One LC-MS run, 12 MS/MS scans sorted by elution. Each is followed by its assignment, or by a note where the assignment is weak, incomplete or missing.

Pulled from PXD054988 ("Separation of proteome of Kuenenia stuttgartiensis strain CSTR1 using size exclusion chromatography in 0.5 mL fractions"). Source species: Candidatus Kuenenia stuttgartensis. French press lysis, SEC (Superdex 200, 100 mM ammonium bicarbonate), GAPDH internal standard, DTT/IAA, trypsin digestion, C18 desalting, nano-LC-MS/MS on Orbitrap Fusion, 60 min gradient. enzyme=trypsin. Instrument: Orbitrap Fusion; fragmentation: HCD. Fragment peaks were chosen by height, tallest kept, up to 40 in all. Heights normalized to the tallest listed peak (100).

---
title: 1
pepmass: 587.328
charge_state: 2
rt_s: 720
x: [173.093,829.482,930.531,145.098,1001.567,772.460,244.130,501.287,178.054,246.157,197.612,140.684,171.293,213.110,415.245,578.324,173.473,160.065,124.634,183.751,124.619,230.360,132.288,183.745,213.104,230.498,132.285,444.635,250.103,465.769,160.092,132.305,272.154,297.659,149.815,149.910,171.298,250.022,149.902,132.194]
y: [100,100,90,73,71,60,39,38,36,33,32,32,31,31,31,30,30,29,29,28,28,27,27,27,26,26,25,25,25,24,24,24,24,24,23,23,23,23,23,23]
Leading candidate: TAATGPAETVKK (80%)
Identified fragments: 173.09 is b2, 829.48 is y8, 930.53 is y9, 145.10 is a2, 1001.57 is y10, 772.46 is y7, 244.13 is b3, 501.29 is y10++, 415.25 is y8++, 578.32 is precursor-H2O++, 465.77 is y9++

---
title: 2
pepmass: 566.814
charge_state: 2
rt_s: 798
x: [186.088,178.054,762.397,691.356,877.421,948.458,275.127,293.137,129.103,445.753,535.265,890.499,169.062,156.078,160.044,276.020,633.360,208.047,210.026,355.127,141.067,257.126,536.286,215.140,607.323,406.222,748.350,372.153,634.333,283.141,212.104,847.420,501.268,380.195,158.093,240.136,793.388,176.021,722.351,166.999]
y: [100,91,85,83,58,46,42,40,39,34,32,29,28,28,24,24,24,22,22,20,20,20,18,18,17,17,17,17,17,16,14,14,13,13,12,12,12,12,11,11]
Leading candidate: IEKETAGGTVK (70%)
Identified fragments: 762.40 is y8, 129.10 is y1-H2O, 445.75 is y9++, 890.50 is y9, 633.36 is y7, 215.14 is a2, 501.27 is y10-H2O++

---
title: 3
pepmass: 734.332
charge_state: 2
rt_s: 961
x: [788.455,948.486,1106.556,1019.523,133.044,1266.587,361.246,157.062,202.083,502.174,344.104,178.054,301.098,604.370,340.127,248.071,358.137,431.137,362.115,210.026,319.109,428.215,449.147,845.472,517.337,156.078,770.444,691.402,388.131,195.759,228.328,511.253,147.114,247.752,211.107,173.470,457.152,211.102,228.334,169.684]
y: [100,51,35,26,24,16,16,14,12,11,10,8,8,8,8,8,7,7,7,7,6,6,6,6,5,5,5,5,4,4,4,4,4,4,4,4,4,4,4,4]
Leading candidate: [Carbamidomethyl]-GSC[Carbamidomethyl]SAC[Carbamidomethyl]PSSGVTLK (70%)
Identified fragments: 788.46 is y8, 948.49 is y9, 1106.56 is y11, 1019.52 is y10, 133.04 is C(cam) immonium, 1266.59 is y12, 361.25 is y3, 202.08 is b2, 502.17 is b5-H2O, 344.10 is b3-H2O, 301.10 is int(C[Carbamidomethyl]SA-H2O), 604.37 is y6, 248.07 is int(SC[Carbamidomethyl]), 431.14 is b4-H2O, 362.12 is b3, 319.11 is int(C[Carbamidomethyl]SA), 428.22 is int(PSSGV), 449.15 is b4, 517.34 is y5, 770.44 is y8-H2O, 691.40 is y7, 147.11 is y1

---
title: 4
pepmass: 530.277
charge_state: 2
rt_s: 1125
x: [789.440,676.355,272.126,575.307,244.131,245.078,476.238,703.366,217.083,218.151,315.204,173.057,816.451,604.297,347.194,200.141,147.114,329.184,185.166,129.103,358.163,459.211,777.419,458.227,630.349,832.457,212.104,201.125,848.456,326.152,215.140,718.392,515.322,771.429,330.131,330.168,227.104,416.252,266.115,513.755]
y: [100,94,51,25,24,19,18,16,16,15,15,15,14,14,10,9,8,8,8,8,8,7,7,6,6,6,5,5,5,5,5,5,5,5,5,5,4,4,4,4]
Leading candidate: NPAFDVTPAK (90%)
Chemical formula: C48H74N12O15 | Monoisotopic mass: 1058.5397 Da | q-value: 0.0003
Identified fragments: 218.15 is y2, 315.20 is y3, 200.14 is y2-H2O, 147.11 is y1, 129.10 is y1-H2O, 777.42 is y7, 630.35 is y6, 212.10 is b2, 201.13 is y2-NH3, 848.46 is y8, 515.32 is y5, 416.25 is y4, 266.12 is b3-NH3

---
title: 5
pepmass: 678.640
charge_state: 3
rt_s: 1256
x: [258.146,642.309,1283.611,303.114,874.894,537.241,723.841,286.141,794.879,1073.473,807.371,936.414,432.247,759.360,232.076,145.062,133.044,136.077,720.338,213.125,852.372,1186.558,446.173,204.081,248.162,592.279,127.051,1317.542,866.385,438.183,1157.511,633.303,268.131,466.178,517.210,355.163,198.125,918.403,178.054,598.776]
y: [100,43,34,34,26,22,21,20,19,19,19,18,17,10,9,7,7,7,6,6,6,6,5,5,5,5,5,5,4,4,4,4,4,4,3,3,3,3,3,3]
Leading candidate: [Carbamidomethyl]-DLC[Carbamidomethyl]AAYPLHESGAC[Carbamidomethyl]PSTK (60%); alternatively D[Carbamidomethyl]LC[Carbamidomethyl]AAYPLHESGAC[Carbamidomethyl]PSTK (10%)
Too few site-determining ions to place the modification firmly.
Identified fragments, taking the likeliest candidate: 258.15 is a2, 642.31 is y12++, 1283.61 is y12, 303.11 is int(C[Carbamidomethyl]AA), 874.89 is y16++, 537.24 is y10++, 723.84 is y13++, 286.14 is b2, 794.88 is y15++, 1073.47 is y10, 807.37 is y8, 936.41 is y9, 432.25 is y4, 759.36 is y14++, 232.08 is int(C[Carbamidomethyl]A), 145.06 is a1, 133.04 is C(cam) immonium, 136.08 is Y immonium, 720.34 is y7, 1186.56 is y11, 446.17 is b3, 204.08 is int(C[Carbamidomethyl]A-CO), 248.16 is y2, 592.28 is y5, 866.39 is y16-NH3++, 633.30 is y12-H2O++, 268.13 is b2-H2O, 466.18 is int(C[Carbamidomethyl]AAY), 517.21 is b4, 918.40 is y9-H2O

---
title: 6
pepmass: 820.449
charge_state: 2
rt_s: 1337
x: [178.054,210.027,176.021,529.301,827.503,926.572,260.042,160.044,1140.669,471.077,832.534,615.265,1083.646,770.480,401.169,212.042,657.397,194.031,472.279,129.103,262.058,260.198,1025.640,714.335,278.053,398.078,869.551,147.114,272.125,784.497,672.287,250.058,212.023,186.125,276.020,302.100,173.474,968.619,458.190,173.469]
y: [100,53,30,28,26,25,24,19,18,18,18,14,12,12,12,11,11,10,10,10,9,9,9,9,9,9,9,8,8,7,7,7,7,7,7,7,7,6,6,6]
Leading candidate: VGDEVDVVGIKPD[Carbamidomethyl]IK (55%); alternatively VGDEVDVVGIK[Carbamidomethyl]PDIK (15%)
Too few site-determining ions to place the modification firmly.
Identified fragments, taking the likeliest candidate: 529.30 is y4, 827.50 is y7, 926.57 is y8, 1140.67 is y10, 615.27 is b6, 770.48 is y6, 401.17 is b4, 657.40 is y5, 129.10 is a2, 260.20 is y2, 1025.64 is y9, 714.34 is b7, 147.11 is y1, 272.13 is b3, 302.10 is int(GDE)

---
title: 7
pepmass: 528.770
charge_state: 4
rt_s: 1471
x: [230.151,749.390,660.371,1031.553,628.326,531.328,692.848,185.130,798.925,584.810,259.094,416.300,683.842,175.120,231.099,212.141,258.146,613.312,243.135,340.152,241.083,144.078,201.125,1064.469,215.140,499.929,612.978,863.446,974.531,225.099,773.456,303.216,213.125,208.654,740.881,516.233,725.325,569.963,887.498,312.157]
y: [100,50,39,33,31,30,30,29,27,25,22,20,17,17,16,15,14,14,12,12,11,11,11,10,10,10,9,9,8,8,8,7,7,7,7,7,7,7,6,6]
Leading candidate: [Carbamidomethyl]-SLEEVLESHGSNIEDLKR (50%)
Identified fragments: 230.15 is a2, 749.39 is y13++, 660.37 is y5, 1031.55 is y9, 628.33 is y11++, 531.33 is y4, 692.85 is y12++, 798.93 is y14++, 584.81 is y10++, 259.09 is int(EE), 416.30 is y3, 683.84 is y12-H2O++, 175.12 is y1, 231.10 is int(EE-CO), 258.15 is b2, 243.14 is int(LE), 241.08 is int(EE-H2O), 215.14 is int(LE-CO), 499.93 is y13+++, 863.45 is y15++, 974.53 is y8, 225.10 is int(SH), 773.46 is y6, 303.22 is y2, 208.65 is y3++, 740.88 is y13-NH3++, 516.23 is b4, 887.50 is y7

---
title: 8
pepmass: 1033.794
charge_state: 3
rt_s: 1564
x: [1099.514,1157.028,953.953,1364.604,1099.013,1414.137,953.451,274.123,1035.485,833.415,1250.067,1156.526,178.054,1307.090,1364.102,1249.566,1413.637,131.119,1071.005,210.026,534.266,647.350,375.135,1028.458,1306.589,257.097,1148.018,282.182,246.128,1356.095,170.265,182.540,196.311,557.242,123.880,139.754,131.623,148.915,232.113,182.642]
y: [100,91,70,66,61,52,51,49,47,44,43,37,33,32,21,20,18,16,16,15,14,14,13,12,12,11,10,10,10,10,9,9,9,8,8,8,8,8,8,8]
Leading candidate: IC[Carbamidomethyl]VDNWDGAYPRPIYGNC[Carbamidomethyl]DGEIGGTSGR (90%)
Chemical formula: C131H195N39O45S2 | Monoisotopic mass: 3098.3611 Da | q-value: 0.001
Identified fragments: 1099.51 is y21++ isotope, 1157.03 is y22++ isotope, 953.95 is y18++ isotope, 1364.60 is y25++ isotope, 1099.01 is y21++, 1414.14 is y26++ isotope, 953.45 is y18++, 274.12 is b2, 833.42 is y9, 1250.07 is y23++ isotope, 1156.53 is y22++, 1307.09 is y24++ isotope, 1364.10 is y25++, 1249.57 is y23++, 1413.64 is y26++, 534.27 is y6, 647.35 is y7, 375.14 is int(C[Carbamidomethyl]VD), 1306.59 is y24++, 1148.02 is y22-NH3++, 246.13 is a2

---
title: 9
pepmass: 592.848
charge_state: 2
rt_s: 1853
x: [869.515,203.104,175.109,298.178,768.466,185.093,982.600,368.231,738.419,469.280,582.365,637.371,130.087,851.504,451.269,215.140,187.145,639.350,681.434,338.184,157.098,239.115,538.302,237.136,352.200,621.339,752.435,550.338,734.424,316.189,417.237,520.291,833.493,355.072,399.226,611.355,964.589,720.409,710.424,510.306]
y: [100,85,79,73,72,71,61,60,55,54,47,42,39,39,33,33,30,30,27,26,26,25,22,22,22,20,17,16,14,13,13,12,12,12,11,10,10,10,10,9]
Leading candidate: TTLTSVITHVL (99%)
Chemical formula: C53H93N13O17 | Monoisotopic mass: 1183.6812 Da | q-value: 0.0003
Identified fragments: 869.52 is y8, 203.10 is b2, 175.11 is a2, 298.18 is b3-H2O, 768.47 is y7, 185.09 is b2-H2O, 982.60 is y9, 368.23 is y3, 469.28 is y4, 582.37 is y5, 851.50 is y8-H2O, 451.27 is y4-H2O, 215.14 is int(TL), 187.15 is int(TL-CO), 681.43 is y6, 338.18 is int(THV), 239.12 is int(TH), 237.14 is int(HV), 352.20 is int(ITH), 316.19 is b3, 417.24 is b4, 399.23 is b4-H2O, 964.59 is y9-H2O

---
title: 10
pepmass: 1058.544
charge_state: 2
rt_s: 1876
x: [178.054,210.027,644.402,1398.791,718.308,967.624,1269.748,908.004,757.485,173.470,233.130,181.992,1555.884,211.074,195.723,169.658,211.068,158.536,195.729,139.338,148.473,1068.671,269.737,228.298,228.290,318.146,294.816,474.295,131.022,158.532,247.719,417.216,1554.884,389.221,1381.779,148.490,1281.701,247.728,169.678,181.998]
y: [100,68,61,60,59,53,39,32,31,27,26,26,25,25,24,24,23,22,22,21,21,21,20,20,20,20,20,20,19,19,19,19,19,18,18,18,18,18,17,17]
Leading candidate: GEDPYGVESNTPIIGLDLVK (90%)
Chemical formula: C94H150N22O33 | Monoisotopic mass: 2115.0736 Da | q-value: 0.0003
Identified fragments: 644.40 is y6, 1398.79 is y13, 718.31 is b7, 967.62 is y9, 1269.75 is y12, 908.00 is y17++, 757.49 is y7, 1555.88 is y15 isotope, 1068.67 is y10, 318.15 is int(PYG), 474.30 is y4, 417.22 is int(PYGV), 1554.88 is y15

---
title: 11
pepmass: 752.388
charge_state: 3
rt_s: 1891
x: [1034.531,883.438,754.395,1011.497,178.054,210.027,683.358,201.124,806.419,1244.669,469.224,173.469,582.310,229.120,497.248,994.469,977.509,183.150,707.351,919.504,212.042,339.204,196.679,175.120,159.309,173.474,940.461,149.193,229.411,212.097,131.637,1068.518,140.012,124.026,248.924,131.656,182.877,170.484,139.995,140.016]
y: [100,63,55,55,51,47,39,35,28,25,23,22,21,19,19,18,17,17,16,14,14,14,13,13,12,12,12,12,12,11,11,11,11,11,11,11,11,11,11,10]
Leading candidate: DIVGIH[Carbamidomethyl]NLDPLQEATLMYR (70%)
Identified fragments: 1034.53 is b9, 883.44 is y7, 754.40 is y6, 1011.50 is y8, 683.36 is y5, 201.12 is a2, 806.42 is b7, 1244.67 is b11, 469.22 is y3, 582.31 is y4, 229.12 is b2, 497.25 is y8-H2O++, 994.47 is y8-NH3, 919.50 is b8, 339.20 is int(PLQ), 175.12 is y1

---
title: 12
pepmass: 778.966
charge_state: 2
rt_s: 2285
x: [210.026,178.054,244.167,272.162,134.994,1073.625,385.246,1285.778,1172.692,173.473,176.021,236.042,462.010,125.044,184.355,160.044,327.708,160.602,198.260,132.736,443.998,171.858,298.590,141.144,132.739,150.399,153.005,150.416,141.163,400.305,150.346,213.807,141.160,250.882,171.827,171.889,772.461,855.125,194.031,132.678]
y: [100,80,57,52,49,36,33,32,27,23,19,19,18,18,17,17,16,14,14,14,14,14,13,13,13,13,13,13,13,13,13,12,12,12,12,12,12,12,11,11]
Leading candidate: [Carbamidomethyl]-TLLVSTLADVLNLK (30%)
Identified fragments: 244.17 is a2, 272.16 is b2, 1073.63 is y10, 385.25 is b3, 1285.78 is y12, 1172.69 is y11, 772.46 is y7